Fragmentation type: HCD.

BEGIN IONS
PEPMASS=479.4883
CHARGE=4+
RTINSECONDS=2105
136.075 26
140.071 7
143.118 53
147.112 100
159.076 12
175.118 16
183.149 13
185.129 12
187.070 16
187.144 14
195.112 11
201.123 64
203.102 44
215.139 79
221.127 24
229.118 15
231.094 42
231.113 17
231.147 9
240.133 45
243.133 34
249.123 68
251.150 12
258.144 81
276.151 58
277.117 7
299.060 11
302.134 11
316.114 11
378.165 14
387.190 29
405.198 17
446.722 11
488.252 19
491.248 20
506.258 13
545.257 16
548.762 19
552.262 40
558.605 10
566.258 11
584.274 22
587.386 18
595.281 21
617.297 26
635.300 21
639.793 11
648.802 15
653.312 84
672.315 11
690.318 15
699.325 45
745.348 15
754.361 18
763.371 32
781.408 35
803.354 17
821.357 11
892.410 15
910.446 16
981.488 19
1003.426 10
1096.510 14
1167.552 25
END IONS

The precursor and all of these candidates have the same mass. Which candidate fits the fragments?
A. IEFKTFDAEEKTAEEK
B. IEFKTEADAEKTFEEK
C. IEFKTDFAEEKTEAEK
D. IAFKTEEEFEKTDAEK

It is B, IEFKTEADAEKTFEEK.

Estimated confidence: 0.99
Ions assigned: 147.112 -> y1+, 159.076 -> internal AD-CO, 187.070 -> internal AD, 203.102 -> y3++, 215.139 -> a2+, 221.127 -> internal TF-CO, 231.113 -> internal TF-H2O, 243.133 -> b2+, 249.123 -> internal TF, 258.144 -> y2-H2O+, 276.151 -> y2+, 277.117 -> internal EF, 302.134 -> internal TEA, 316.114 -> internal EAD, 378.165 -> internal TFE, 387.190 -> y3-H2O+, 405.198 -> y3+, 446.722 -> y7-H2O++, 491.248 -> y8++, 506.258 -> internal EFKT, 548.762 -> y9++, 552.262 -> y4+, 584.274 -> y10++, 635.300 -> y5-H2O+, 639.793 -> y11-H2O++, 648.802 -> y11++, 653.312 -> y5+, 690.318 -> y12-H2O++, 699.325 -> y12++, 754.361 -> y13-H2O++, 763.371 -> y13++, 781.408 -> y6+, 892.410 -> y15-H2O++, 910.446 -> y7+, 981.488 -> y8+, 1096.510 -> y9+, 1167.552 -> y10+